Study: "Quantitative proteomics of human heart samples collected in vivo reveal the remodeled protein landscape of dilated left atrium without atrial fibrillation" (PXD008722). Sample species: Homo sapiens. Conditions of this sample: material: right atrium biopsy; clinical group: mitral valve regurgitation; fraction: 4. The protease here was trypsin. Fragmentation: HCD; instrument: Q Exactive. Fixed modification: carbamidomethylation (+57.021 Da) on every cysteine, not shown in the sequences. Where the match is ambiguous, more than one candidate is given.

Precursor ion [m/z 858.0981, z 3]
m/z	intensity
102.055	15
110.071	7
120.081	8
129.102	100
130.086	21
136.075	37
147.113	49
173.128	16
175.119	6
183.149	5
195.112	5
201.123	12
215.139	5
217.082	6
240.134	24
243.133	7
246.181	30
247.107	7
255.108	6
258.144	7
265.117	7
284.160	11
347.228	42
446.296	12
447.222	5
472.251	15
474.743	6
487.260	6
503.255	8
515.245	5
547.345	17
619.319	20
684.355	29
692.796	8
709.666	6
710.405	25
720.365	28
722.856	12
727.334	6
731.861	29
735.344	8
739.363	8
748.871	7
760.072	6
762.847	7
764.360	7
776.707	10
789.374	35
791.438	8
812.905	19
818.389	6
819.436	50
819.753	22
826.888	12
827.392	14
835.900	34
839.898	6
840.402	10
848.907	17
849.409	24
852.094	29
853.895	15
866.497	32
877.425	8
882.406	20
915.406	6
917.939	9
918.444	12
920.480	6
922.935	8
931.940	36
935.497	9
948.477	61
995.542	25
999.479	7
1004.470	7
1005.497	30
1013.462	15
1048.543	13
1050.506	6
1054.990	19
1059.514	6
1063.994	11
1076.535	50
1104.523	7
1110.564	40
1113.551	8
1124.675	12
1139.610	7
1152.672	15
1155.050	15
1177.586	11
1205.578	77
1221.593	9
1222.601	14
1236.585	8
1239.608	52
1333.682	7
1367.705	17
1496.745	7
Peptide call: DRSIFTVEGAEKEDEGVYTVTVK, probability 99%
Modifications: none
Monoisotopic mass: 2571.2704 Da
Precursor mass error: +0.8 ppm
Bonds covered: 20 of 22
Protein: Myosin-binding protein C, cardiac-type (MYBPC3, Q14896)
Protein positions: 732-754
Protein's organism: Homo sapiens
Neutral mass: 2571.272 Da
Order not fixed by the main ion series: R2-I4
Fragment ions: 147.11 = y1 | 246.18 = y2 | 347.23 = y3 | 446.30 = y4 | 547.35 = y5 | 710.41 = y6 | 866.50 = y8 | 995.54 = y9 | 1110.56 = y10 | 1239.61 = y11 | 1367.71 = y12 | 684.36 = y12++ | 1496.75 = y13 | 748.87 = y13++ | 812.91 = y15++ | 877.43 = y16++ | 819.75 = y22+++ | 472.25 = b4 | 619.32 = b5 | 720.37 = b6 | 819.44 = b7 | 948.48 = b8 | 474.74 = b8++ | 1005.50 = b9 | 503.26 = b9++ | 1076.54 = b10 | 1205.58 = b11 | 1333.68 = b12 | 731.86 = b13++ | 789.37 = b14++ | 853.90 = b15++ | 882.41 = b16++ | 931.94 = b17++ | 1063.99 = b19++ | 129.10 = y1-H2O | 130.09 = y1-NH3 | 215.14 = y4-NH3++ | 1221.59 = y11-H2O | 918.44 = y17-NH3++ | 255.11 = b2-NH3 | 1059.51 = b10-NH3 | 722.86 = b13-H2O++ | 922.94 = b17-H2O++ | 1004.47 = b18-H2O++ | 1054.99 = b19-H2O++ | 1104.52 = b20-H2O++ | 1155.05 = b21-H2O++ | 791.44 = a7 | 920.48 = a8 | 1048.54 = a10 | 1177.59 = a11 | 852.09 = precursor-H2O+++ | 173.13 = SI-CO internal | 201.12 = SI internal | 240.13 = EK-H2O internal | 247.11 = YT-H2O internal | 258.14 = EK internal | 265.12 = YT internal | 102.06 = imm. E | 120.08 = imm. F | 136.08 = imm. Y